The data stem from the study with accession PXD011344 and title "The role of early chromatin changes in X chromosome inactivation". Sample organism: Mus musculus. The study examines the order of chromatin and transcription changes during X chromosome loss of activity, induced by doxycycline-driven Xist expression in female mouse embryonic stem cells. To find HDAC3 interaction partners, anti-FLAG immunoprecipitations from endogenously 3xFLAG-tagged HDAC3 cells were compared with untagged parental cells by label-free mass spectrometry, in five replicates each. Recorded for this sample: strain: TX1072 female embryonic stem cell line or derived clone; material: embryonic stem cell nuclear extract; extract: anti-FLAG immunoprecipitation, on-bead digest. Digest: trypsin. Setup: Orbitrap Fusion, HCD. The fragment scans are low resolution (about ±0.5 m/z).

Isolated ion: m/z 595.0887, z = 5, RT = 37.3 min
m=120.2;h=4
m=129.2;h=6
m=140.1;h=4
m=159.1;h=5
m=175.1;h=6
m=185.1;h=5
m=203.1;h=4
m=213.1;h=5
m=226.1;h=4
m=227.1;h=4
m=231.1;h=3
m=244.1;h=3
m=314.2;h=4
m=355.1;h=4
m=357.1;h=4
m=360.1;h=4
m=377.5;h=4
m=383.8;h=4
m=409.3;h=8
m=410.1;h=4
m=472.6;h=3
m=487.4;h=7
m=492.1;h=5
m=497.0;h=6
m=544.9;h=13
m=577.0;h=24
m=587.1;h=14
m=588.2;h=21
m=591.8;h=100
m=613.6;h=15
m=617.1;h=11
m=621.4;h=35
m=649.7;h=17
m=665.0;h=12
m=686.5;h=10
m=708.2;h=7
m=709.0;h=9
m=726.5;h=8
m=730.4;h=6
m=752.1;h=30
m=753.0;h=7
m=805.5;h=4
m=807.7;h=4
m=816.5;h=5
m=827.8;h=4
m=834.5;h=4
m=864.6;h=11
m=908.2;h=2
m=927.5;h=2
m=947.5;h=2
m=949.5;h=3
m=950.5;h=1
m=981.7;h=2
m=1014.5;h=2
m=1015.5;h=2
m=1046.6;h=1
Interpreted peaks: imm. F 120.2, y1 175.1, b2-18 213.1, b2 231.1, b3-18 360.1, y8^2 487.4, y9^2 544.9, y15^3 or b15-18^3 577.0, precursor-18^5 591.8, y10^2 613.6, y11^2 665.0, b12-18^2 726.5, y13^2 752.1, y15^2 864.6, y16^2 908.2, y17^2 981.7
Top hit: ETFLHRPEFSPQSSCHDELLRGTER (very strong)
Mods: none; Formula: C127H195N39O42S; Intensity explained: 49%; Backbone bonds with an ion: 10 of 24; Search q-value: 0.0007; Protein match: Zinc finger protein 318 (Znf318, Q99PP2); Residues: 260-284